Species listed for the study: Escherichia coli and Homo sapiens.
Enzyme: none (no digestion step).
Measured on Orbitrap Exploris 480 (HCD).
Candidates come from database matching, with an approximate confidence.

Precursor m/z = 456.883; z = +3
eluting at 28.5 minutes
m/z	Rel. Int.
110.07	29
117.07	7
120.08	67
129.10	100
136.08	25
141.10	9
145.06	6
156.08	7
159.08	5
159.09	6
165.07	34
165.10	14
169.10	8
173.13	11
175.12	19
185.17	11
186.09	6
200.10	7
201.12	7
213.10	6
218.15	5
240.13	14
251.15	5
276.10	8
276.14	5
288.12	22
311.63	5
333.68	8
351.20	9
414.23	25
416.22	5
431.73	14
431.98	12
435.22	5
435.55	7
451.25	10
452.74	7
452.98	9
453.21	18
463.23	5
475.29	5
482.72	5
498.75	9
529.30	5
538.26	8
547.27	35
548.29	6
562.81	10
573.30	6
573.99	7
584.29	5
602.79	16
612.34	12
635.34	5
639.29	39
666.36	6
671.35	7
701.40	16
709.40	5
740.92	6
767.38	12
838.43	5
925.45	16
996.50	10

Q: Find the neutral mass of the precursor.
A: 1367.627 Da; that is (m/z − 1.00728) times 3.

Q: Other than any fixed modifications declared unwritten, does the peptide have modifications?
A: The answer is yes: oxidation on M1.

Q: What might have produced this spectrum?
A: M[+15.9949]QPASAKWYDR
Match probability: 99%

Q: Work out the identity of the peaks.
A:
  639.29 y4
  547.27 y9++
  136.08 Y immonium
  175.12 y1
  453.21 y3
  602.79 y10-NH3++
  925.45 y7
  767.38 y5
  996.50 y8
  498.75 y8++
  276.10 b2
  538.26 y9-H2O++
  435.55 p-CH4SO+++
  159.09 W immonium
  666.36 b7-CH4SO
  311.63 y4-NH3++
  463.23 y7++
  838.43 y6

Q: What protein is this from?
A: Prostaglandin E synthase 3 (PTGES3, Q15185, Homo sapiens), residues 1 to 11.

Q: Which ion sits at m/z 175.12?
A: The peak at m/z 175.12 comes from y1, that is, the last residue (R), charge 1+.

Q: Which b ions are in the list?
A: b2.